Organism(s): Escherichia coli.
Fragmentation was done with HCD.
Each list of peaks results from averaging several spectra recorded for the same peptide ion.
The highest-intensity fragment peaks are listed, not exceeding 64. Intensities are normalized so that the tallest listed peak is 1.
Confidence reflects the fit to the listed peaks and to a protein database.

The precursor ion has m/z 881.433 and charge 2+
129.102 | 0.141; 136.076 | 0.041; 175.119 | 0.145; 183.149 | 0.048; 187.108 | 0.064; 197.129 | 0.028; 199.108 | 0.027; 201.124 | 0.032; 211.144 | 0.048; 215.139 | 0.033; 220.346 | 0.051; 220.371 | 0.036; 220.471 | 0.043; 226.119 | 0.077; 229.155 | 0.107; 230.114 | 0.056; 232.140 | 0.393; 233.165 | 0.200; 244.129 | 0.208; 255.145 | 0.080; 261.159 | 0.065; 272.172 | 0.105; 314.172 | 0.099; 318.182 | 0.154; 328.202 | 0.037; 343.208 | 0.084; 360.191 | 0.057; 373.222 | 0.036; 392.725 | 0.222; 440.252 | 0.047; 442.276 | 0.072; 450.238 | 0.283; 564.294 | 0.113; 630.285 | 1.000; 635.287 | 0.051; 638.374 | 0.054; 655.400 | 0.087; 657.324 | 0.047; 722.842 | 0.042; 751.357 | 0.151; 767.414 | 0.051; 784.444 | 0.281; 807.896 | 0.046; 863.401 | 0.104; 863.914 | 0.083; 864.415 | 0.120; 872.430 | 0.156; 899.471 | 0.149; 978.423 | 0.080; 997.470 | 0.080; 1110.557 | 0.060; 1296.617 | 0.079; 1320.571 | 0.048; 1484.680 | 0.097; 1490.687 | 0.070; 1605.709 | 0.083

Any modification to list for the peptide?
The answer is no.

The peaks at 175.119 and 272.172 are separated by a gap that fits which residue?
The difference is 97.053, which corresponds to proline (P), residue mass 97.053.

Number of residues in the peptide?
16 residues long.

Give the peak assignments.
175.119,y1 +R
272.172,y2 +P
343.208,y3 +A
442.276,y4 +V
655.400,y6 +GR
784.444,y7 +E
899.471,y8 +D
450.238,y8²⁺
564.294,y10²⁺ +ID
657.324,y12²⁺ +GE
722.842,y13²⁺ +M
751.357,y14²⁺ +G
807.896,y15²⁺ +I
261.159,b2 +FI
318.182,b3 +G
635.287,b6 +MGE
863.401,b8 +ID
978.423,b9 +D
1490.687,b14
255.145,y2-NH3
638.374,y6-NH3
767.414,y7-NH3
997.470,y9-NH3
1110.557,y10-NH3
1296.617,y12-NH3
1484.680,y14-NH3
233.165,a2
872.430,p-H2O²⁺

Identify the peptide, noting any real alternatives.
FIGMGEIDDEGRVAPR
Reliability: secure, 99%